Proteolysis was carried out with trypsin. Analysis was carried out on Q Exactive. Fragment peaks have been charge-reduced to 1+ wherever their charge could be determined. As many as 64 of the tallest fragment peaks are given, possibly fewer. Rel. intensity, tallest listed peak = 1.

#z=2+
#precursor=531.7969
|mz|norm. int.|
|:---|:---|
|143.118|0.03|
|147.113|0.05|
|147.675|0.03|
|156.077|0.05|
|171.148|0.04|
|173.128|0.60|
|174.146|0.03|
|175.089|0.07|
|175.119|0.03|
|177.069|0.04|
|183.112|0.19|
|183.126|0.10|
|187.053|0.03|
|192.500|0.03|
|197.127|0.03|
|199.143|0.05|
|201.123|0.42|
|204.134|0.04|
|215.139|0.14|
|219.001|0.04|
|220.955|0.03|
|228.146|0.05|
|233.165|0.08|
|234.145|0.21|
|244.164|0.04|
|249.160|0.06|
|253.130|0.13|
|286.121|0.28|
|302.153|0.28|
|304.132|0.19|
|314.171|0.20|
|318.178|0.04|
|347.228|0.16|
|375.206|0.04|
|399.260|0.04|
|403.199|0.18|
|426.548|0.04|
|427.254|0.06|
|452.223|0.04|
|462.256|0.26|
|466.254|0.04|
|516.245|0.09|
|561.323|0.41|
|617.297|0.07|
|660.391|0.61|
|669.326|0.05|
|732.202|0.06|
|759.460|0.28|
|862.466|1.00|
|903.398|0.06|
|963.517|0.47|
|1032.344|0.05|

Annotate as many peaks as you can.
862.466 [y8+] | 660.391 [y6+] | 173.128 [a2+] | 963.517 [y9+] | 201.123 [b2+] | 561.323 [y5+] | 759.460 [y7+] | 286.121 [b3-H2O+] | 302.153 [CVV internal] | 462.256 [y4+] | 234.145 [y2+] | 314.171 [VVD internal] | 183.112 [b2-H2O+] | 304.132 [b3+] | 403.199 [b4+] | 347.228 [y3+] | 427.254 [VVDI internal] | 147.113 [y1+] | 199.143 [VV internal] | 171.148 [VV-CO internal] | 375.206 [a4+]

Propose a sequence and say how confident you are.
VTCVVVDISK
Est. probability: 99%

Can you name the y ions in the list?
y1, y2, y3, y4, y5, y6, y7, y8 and y9.